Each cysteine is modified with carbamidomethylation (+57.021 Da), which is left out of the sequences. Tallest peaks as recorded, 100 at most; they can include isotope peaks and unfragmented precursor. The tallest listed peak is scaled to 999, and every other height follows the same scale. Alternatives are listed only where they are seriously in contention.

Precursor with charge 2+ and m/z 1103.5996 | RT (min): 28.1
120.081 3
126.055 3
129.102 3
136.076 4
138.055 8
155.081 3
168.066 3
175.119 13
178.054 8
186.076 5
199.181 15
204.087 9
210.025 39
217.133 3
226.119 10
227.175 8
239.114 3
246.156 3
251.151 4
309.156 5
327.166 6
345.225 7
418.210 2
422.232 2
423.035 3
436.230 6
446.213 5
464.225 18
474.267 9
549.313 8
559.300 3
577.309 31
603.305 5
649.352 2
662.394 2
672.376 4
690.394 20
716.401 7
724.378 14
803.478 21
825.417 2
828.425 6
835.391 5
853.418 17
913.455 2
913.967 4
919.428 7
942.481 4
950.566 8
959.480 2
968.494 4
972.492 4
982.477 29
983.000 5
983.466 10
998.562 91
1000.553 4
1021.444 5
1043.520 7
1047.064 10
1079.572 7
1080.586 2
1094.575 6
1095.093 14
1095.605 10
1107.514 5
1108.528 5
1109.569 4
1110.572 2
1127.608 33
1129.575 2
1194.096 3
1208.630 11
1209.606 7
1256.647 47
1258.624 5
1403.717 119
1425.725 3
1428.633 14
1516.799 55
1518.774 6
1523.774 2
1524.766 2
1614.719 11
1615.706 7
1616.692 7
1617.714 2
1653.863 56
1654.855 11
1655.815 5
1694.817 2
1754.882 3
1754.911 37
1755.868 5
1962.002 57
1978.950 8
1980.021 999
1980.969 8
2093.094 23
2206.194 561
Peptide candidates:
#1 IIPGATHLFEEPGKLEEVAR	0.99
Mods: none
Chemical formula: C100H160N26O30
Precursor error: +2.4 ppm
Explained intensity: 85%
Backbone bonds with an ion: 15 of 19
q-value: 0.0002
Observed mass: 2205.185 Da
Order not shown by the fragments: P3-A5, P12-K14
Assigned peaks: 175.119 y1+, 246.156 y2+, 345.225 y3+, 474.267 y4+, 603.305 y5+, 716.401 y6+, 998.562 y9+, 1127.608 y10+, 1256.647 y11+, 1403.717 y12+, 1516.799 y13+, 1653.863 y14+, 1754.911 y15+, 1980.021 y18+, 2093.094 y19+, 1047.064 y19++, 227.175 b2+, 690.394 b7+, 803.478 b8+, 1208.630 b11+, 1962.002 y18-H2O+, 199.181 a2+, 1095.093 precursor-NH3++, 2206.194 precursor+, 155.081 int(PG), 226.119 int(PGA), 239.114 int(TH), 251.151 int(HL), 327.166 int(PGAT), 464.225 int(PGATH), 577.309 int(PGATHL), 120.081 imm F, 1095.605 precursor-NH3++ isotope, 1654.855 y14+ isotope

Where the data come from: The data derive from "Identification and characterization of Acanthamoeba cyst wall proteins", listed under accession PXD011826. Source species: Acanthamoeba castellanii str. Neff. Proteomic identification of cyst wall proteins of Acanthamoeba castellanii from purified mature cyst walls. Biological replicates were digested in solution or in gel with trypsin or chymotrypsin and analysed by LC-MS/MS to identify lectin families. Conditions of this sample: strain: Neff; material: purified mature cyst walls. Digestion was done with trypsin.